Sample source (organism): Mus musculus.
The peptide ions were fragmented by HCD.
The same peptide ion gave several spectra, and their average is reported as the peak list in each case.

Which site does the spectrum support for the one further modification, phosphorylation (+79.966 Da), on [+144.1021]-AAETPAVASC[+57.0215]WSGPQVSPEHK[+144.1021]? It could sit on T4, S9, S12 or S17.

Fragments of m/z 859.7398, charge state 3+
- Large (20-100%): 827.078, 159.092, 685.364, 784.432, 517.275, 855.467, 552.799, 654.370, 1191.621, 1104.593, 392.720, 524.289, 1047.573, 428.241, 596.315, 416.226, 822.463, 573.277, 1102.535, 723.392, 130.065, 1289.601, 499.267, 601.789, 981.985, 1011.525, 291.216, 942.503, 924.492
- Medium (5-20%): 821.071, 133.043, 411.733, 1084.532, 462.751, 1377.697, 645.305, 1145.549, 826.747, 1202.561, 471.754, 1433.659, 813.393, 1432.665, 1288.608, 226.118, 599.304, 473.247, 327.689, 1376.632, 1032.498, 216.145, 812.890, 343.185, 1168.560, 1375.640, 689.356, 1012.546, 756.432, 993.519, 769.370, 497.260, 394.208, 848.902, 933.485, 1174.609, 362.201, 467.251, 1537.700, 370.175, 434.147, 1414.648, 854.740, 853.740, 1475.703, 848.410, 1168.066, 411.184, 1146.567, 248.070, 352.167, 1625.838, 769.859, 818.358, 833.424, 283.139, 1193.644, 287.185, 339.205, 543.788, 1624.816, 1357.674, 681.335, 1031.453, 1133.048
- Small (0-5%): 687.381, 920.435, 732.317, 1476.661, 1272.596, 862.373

Modification at S17 explains y8^2 at 573.277, y9^2 at 601.789 and y8 at 1145.549; modification at S12 does not. It is S17, and not S9, that fits y8^2 at 573.277, b10 at 1102.535 and y10 at 1289.601. Judged by b4 at 517.275, b6 at 685.364 and b7 at 784.432, the fit is to S17 and not to T4. S17 bears the modification, and the peptide is [+144.1021]-AAETPAVASC[+57.0215]WSGPQVS[+79.9663]PEHK[+144.1021].

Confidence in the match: near certain
Interpreted peaks: C(cam) immonium (133.043), W immonium (159.092), b1 (216.145), int. PQ (226.118), int. SC[+57.0215] (248.070), int. GPQ (283.139), b2 (287.185), y1 (291.216), y4^2 (327.689), int. PAVA (339.205), y5-H3PO4^2 (362.201), int. SGPQ (370.175), y5^2 (411.184), y6-H3PO4^2 (411.733), b3 (416.226), int. SC[+57.0215]W (434.147), b4-H2O (499.267), b4 (517.275), y8-H3PO4^2 (524.289), y9-H3PO4^2 (552.799), y8^2 (573.277), b5-H2O (596.315), y9^2 (601.789), y10^2 (645.305), y4 (654.370), b6 (685.364), y11-H3PO4^2 (689.356), y5-H3PO4 (723.392), a7 (756.432), y12-H3PO4^2 (769.370), y12-H3PO4^2+i (769.859), b7 (784.432), y13-H3PO4^2 (812.890), y13-H3PO4^2+i (813.393), y12^2 (818.358), y6-H3PO4 (822.463), parent-H3PO4^3 (827.078), y14-H3PO4^2 (848.410), y14-H3PO4^2+i (848.902), parent-H2O^3 (853.740), b8 (855.467), y6 (920.435), b9-H2O (924.492), b9 (942.503), y17-H3PO4^2 (981.985), y18-H3PO4^2 (1032.498), y8-H3PO4 (1047.573), b10-H2O (1084.532), b10 (1102.535), y9-H3PO4 (1104.593), y8 (1145.549), y8+i (1146.567), y10-H3PO4 (1191.621), y9 (1202.561), b11 (1288.608), y10 (1289.601), b12 (1375.640), b12+i (1376.632), y11-H3PO4 (1377.697), b13-H2O (1414.648), b13 (1432.665), b13+i (1433.659)